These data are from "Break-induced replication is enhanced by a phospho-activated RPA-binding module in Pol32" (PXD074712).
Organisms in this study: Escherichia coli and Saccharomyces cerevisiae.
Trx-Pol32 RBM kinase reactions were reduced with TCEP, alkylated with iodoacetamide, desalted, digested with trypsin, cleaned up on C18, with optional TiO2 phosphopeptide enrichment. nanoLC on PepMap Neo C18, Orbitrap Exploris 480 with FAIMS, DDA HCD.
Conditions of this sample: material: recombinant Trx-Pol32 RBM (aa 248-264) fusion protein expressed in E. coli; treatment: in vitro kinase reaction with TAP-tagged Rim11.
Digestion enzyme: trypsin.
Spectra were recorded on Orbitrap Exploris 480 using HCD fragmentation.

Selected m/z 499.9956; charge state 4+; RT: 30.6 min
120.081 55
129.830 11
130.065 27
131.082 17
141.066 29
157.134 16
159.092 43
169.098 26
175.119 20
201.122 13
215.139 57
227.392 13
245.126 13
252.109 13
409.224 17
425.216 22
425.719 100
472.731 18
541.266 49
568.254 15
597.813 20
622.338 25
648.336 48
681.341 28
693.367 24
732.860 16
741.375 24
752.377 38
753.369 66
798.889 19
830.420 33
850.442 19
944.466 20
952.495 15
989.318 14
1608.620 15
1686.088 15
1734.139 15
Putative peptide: LEGTDWTIHNHANVFSR (high, 99%)
Formula: C88H129N27O27
Monoisotopic mass: 1995.9551 Da
Share of listed intensity explained: 50%
Backbone bonds with an ion: 11 of 16
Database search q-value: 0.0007
Protein: Ribosomal RNA large subunit methyltransferase G (rlmG, Q8XAK8)
Order not fixed by the main ion series: L1-T4, N13-V14, F15-S16
Peaks accounted for:
  120.081 Imm-F
  159.092 Imm-W
  175.119 y(1)
  215.139 a(2)
  245.126 y(2)-NH3
  252.109 internal HN
  409.224 y(3)
  472.731 y(8)^2+
  541.266 y(9)^2+
  597.813 y(10)^2+
  622.338 y(5)
  648.336 y(11)^2+
  693.367 y(6)
  732.860 y(12)-NH3^2+
  741.375 y(12)^2+
  798.889 y(13)^2+
  830.420 y(7)
  944.466 y(8)